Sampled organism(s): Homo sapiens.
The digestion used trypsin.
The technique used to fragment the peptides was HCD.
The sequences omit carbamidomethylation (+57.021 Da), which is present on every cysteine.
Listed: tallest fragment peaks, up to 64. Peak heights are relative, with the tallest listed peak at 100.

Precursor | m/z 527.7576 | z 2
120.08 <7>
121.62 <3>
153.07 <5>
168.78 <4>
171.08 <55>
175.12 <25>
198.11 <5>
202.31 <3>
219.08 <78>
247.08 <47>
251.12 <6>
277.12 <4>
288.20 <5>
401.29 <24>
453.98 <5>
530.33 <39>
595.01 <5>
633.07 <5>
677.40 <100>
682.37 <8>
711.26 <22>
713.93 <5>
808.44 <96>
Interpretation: DMMFQ[+0.9840]LLR (confidence 99%)
Modified residues: deamidation on Q5; Elemental formula: C46H75N11O13S2; Precursor error: +1.8 ppm; Explained intensity: 76%; Measured neutral mass: 1053.501 Da; Residues whose order the peaks leave open: D1-M2
Peak annotations: {"175.12": "y1", "288.20": "y2", "401.29": "y3", "530.33": "y4", "677.40": "y5", "808.44": "y6", "247.08": "b2", "219.08": "a2", "277.12": "int FQ[+0.9840]", "120.08": "immonium F"}